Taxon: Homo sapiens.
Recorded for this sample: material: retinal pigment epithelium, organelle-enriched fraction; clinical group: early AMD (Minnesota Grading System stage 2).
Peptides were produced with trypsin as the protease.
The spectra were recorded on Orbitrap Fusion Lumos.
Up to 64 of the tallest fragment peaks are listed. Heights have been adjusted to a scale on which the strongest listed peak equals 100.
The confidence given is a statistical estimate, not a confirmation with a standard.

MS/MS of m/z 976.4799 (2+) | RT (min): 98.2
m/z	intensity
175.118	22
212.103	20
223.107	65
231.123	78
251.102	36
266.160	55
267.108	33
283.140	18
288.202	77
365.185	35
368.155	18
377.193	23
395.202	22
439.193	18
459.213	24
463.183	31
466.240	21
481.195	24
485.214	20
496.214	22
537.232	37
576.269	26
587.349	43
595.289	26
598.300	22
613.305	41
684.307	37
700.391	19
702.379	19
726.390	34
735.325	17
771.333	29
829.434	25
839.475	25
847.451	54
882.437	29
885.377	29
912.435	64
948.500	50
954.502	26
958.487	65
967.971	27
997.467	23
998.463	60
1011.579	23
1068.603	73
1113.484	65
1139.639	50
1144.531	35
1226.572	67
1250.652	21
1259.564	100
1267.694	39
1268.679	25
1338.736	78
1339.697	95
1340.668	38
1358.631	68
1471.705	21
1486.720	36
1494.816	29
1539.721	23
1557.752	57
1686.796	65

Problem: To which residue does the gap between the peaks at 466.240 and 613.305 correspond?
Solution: Delta = 147.065; match: phenylalanine (F) (residue mass 147.068).

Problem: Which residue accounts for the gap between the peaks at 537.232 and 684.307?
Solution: The gap is 147.075, which matches phenylalanine (F), residue mass 147.068.

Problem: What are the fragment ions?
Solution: b2 at 266.16; y3 at 365.19; b3-H2O at 377.19; b3 at 395.20; y4-NH3 at 463.18; b4 at 466.24; internal HEAF at 485.21; y5 at 537.23; b5 at 613.31; y6 at 684.31; b6 at 726.39; y7 at 771.33; b7 at 839.48; y8 at 885.38; y16^2 at 912.44; b8 at 954.50; prec-NH3^2 at 967.97; y9 at 998.46; y10 at 1113.48; y11 at 1226.57; b11-H2O at 1250.65; y13 at 1486.72; y14 at 1557.75; y15 at 1686.80

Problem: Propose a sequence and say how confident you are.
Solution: KHEAFLLDLNSFGDSMK (firm)
Probably co-isolated: EGAAGAGVAQAGPLVDGELLR, charge 2, m/z 976.01; its peaks: y1 at 175.12; y2 at 288.20; y5 at 587.35; y6 at 702.38; y9 at 1011.58; y10 at 1068.60; y11 at 1139.64; y12 at 1267.69; y13 at 1338.74; y15 at 1494.82